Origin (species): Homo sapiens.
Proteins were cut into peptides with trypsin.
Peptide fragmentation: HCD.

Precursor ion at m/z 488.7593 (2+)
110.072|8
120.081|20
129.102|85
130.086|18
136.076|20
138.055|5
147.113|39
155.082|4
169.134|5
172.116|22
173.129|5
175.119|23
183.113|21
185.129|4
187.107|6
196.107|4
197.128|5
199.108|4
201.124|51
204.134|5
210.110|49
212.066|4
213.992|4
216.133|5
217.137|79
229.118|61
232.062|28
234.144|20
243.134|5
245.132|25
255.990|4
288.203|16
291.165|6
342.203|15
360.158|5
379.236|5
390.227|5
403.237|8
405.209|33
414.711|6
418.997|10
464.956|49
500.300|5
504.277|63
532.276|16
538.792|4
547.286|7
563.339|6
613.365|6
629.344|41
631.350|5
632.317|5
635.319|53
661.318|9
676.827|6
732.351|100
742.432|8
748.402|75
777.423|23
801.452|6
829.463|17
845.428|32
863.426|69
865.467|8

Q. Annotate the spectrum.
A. 147.113 = y1 | 204.134 = y2 | 291.165 = y3 | 405.209 = y4 | 504.277 = y5 | 635.319 = y6 | 748.402 = y7 | 863.426 = y8 | 229.118 = b2 | 342.203 = b3 | 129.102 = y1-18 | 130.086 = y1-17 | 187.107 = y2-17 | 201.124 = a2 | 360.158 = internal DLM

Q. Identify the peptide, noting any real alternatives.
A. IDLMVNSGK
Confidence: confident

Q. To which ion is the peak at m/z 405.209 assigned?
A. The peak at m/z 405.209 belongs to y4, i.e. the last 4 residues (NSGK), charge 1+.

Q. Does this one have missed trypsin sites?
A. It has none.